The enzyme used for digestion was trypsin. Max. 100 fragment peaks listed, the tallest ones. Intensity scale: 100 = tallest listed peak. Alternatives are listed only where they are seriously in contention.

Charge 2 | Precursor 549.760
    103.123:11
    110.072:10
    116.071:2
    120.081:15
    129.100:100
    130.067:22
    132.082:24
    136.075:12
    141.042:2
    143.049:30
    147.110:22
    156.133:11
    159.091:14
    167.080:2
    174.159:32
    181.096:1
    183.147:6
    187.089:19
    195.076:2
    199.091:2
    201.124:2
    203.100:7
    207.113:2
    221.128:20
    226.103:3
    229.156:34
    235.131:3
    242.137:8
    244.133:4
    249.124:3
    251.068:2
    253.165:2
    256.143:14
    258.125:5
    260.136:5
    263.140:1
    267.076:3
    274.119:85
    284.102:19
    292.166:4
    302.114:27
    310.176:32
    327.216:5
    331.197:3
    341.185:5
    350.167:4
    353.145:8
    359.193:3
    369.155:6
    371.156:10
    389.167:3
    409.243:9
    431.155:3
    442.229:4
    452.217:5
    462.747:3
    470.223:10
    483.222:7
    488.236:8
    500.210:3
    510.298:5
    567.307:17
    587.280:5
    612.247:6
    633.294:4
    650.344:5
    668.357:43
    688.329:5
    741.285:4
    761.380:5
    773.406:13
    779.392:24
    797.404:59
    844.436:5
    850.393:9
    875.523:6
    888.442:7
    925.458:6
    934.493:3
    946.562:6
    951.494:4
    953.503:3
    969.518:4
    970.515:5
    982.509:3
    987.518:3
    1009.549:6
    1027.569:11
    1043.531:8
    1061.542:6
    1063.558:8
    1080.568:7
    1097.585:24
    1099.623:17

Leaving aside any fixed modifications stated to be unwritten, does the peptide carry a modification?
The answer is no.

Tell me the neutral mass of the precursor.
With 1.00728 as the proton mass, (m/z − 1.00728) × 2 = 1097.505 Da.

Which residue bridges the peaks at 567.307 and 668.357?
The gap is 101.050, which matches threonine (T), residue mass 101.048.

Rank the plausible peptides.
DWETGTVYK
Probability: 99%

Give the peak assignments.
* 310.176 = y2+
* 409.243 = y3+
* 510.298 = y4+
* 567.307 = y5+
* 668.357 = y6+
* 797.404 = y7+
* 302.114 = b2+
* 431.155 = b3+
* 129.100 = y1-H2O+
* 292.166 = y2-H2O+
* 650.344 = y6-H2O+
* 779.392 = y7-H2O+
* 284.102 = b2-H2O+
* 274.119 = a2+
* 359.193 = int TGTV
* 389.167 = int ETGT
* 136.075 = Y immonium
* 159.091 = W immonium

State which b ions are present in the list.
b2 and b3.

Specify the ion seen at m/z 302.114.
The signal at m/z 302.114 corresponds to b2+, namely the first 2 residues (DW), charge 1+.

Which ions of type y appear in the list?
y2, y3, y4, y5, y6 and y7.

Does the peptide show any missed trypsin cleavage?
Missed sites: 0.